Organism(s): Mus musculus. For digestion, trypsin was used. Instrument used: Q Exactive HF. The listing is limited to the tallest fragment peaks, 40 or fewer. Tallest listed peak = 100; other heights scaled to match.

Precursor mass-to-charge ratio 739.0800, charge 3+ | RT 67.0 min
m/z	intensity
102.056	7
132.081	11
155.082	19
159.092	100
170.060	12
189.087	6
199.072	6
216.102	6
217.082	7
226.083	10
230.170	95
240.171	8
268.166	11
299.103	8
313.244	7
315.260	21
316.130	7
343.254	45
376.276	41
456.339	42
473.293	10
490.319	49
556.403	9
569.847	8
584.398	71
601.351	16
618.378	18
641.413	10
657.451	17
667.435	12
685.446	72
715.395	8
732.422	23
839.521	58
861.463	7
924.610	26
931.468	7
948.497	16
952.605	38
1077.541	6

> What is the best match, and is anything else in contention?
[+229.1629]-IIQTPGLWESENQNK[+229.1629]
P(correct): 99%
Alternatives: none close

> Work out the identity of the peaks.
102.056 is imm. E, 155.082 is int. PG, 159.092 is imm. W, 189.087 is int. ES-CO, 199.072 is int. ES-H2O, 217.082 is int. ES, 230.170 is cleaved tag, 268.166 is int. PGL, 315.260 is a1, 316.130 is int. WE, 343.254 is b1, 376.276 is y1, 456.339 is b2, 473.293 is y2-NH3, 490.319 is y2, 556.403 is a3, 584.398 is b3, 601.351 is y3-NH3, 618.378 is y3, 657.451 is a4, 667.435 is b4-H2O, 685.446 is b4, 715.395 is y4-NH3, 732.422 is y4, 839.521 is b6, 861.463 is y5, 924.610 is a7, 931.468 is y6-NH3, 948.497 is y6, 952.605 is b7, 1077.541 is y7

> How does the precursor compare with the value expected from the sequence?
Computed m/z 739.0756, giving +5.9 ppm error.